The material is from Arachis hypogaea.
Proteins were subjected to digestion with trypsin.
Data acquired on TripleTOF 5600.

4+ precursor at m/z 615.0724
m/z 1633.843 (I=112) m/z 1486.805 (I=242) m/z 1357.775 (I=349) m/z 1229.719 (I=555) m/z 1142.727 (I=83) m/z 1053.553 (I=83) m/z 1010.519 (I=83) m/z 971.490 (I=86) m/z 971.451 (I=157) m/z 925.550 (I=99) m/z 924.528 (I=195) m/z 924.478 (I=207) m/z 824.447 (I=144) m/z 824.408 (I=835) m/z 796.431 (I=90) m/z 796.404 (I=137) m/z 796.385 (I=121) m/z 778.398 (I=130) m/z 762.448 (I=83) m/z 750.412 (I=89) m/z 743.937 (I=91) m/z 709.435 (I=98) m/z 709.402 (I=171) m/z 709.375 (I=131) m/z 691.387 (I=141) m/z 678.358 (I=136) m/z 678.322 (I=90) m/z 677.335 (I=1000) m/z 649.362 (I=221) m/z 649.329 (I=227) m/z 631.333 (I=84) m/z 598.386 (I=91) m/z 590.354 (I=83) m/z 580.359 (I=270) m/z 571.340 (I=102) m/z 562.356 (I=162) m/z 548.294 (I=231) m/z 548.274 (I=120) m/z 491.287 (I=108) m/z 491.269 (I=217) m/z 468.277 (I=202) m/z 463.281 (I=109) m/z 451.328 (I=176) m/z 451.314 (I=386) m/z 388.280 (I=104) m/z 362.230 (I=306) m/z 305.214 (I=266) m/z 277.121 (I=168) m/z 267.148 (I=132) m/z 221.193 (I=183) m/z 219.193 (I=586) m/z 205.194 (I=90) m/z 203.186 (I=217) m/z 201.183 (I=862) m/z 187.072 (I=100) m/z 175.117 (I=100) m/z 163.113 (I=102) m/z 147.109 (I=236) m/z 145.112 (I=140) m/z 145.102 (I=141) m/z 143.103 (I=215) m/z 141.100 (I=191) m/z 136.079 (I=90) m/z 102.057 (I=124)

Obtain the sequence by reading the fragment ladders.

The neutral mass is 2456.260 Da for the 4+ precursor at m/z 615.0724.

y series, read from the C-terminus, starting from water plus a proton (19.018):
y1 451.314: +432.296 = K(+304.21)
y2 580.359: +129.045 = E
y3 709.402: +129.043 = E
y? 1357.775: +648.373 = a gap of unknown composition
y? 1486.805: +129.030 = E
Remaining mass between the last y ion and MH+: 970.46 = a gap of unknown composition

b ladder as read from the N-terminus, with a proton (1.007) as the base:
b1 362.230: +361.223 = G with the terminal +304.21
b2 491.269: +129.039 = E
b3 548.294: +57.025 = G
b4 677.335: +129.041 = E
b5 824.408: +147.073 = F
b6 971.490: +147.082 = F

Sequence with mass gaps: (+304.21)-GEGEFFE(648.373 Da)EEK(+304.21).

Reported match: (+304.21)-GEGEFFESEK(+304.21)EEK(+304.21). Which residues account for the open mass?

648.373 Da is SEK(+304.21), whose residues add up to 648.375.
Calculated mass 2456.284 Da; observed 2456.260 Da.

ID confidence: 0.99
Annotated peaks:
mz,ion
451.314,y(1)
580.359,y(2)
709.402,y(3)
571.340,y(4)^2+
1357.775,y(6)
1486.805,y(7)
362.230,b(1)
491.269,b(2)
548.294,b(3)
677.335,b(4)
824.408,b(5)
971.490,b(6)
562.356,y(2)-H2O
691.387,y(3)-H2O
463.281,a(2)
796.404,a(5)